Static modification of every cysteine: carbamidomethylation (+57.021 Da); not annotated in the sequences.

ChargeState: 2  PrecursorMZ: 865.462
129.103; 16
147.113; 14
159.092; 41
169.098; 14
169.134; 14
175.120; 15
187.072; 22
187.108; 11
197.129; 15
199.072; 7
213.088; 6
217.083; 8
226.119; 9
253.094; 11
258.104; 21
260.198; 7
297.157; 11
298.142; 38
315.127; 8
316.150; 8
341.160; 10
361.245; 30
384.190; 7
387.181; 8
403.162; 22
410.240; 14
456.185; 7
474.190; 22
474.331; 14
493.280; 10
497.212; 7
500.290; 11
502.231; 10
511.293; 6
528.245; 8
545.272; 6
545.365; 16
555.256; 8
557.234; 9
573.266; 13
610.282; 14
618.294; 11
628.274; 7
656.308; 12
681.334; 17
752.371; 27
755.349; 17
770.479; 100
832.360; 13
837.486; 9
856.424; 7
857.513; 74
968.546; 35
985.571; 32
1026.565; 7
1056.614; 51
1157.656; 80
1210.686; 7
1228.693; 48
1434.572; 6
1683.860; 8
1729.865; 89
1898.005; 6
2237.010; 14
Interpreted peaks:
y1 +K: 147.113
y2 +L: 260.198
y3 +T: 361.245
y4 +I: 474.331
y5 +A: 545.365
y8 +PGA: 770.479
y9 +S: 857.513
y10 +Q: 985.571
y11 +A: 1056.614
y12 +T: 1157.656
y13 +A: 1228.693
b2 +VS: 187.108
b3 +E: 316.150
b4 +W: 502.231
b5 +A: 573.266
y1-18: 129.103
y10-17: 968.546
y13-18: 1210.686
b2-18: 169.098
b3-18: 298.142
b5-18: 555.256
b6-18: 656.308
a5: 545.272
internal SE-18: 199.072
internal SE: 217.083
internal PGA: 226.119
internal PGAA: 297.157
internal AQSP: 384.190
internal SEW: 403.162
internal PGAAI: 410.240
internal PGAAIT: 511.293
W immonium: 159.092
Peptide call: VSEWATAQSPGAAITLK (99%)
Elemental formula: C77H124N20O25
Monoisotopic mass: 1728.9046 Da
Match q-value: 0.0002
Organism: Streptomyces rimosus

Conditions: This sample is of Streptomyces rimosus subsp. rimosus origin. Sample details: material: cells. Proteins were subjected to digestion with trypsin. The instrument was Q Exactive HF. Charge deconvolution was applied to those fragments whose charge was readable.